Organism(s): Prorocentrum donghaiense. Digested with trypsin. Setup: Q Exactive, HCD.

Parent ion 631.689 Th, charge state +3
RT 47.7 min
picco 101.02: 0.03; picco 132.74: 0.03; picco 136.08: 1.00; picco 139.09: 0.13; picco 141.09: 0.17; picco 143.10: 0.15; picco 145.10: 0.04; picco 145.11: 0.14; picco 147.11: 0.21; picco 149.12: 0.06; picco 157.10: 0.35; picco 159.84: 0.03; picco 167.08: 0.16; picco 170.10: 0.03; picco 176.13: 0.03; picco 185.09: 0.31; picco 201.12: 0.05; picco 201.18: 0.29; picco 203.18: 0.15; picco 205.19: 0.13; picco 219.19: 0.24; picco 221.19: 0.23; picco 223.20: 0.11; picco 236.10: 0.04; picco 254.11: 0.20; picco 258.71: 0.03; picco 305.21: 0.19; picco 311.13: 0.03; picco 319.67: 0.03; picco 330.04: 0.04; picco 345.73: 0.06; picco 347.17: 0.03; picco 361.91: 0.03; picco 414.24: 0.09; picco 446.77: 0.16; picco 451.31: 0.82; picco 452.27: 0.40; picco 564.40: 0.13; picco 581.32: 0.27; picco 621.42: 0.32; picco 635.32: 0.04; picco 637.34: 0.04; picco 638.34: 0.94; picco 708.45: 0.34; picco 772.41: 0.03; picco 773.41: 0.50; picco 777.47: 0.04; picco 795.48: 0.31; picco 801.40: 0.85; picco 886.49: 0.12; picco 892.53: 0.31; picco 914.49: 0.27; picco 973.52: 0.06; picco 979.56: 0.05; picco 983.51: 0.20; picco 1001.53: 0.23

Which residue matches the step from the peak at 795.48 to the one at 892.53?
That is a gap of 97.05, so it matches proline (P) (residue mass 97.05).

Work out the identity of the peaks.
y1 451.31; y2 564.40; y3 621.42; y4 708.45; y5 795.48; y6 892.53; y6++ 446.77; y7 979.56; b1 452.27; b2 581.32; b3 638.34; b4 801.40; b5 914.49; b6 1001.53; y4-H2O++ 345.73; y5-H2O 777.47; b6-H2O 983.51; a4 773.41; a5 886.49; a6 973.52; internal SP-CO 157.10; internal SP-H2O 167.08; internal SP 185.09; internal LS 201.12; immonium Y 136.08

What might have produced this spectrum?
[+304.2054]-FEGYLSPSSGLK[+304.2054]
Estimated confidence: 99%
Lower-ranked matches: n/a

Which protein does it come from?
Uncharacterized protein (PCOR1329_LOCUS16203, A0ABN9R5W7, Prorocentrum cordatum), residues 332 to 343.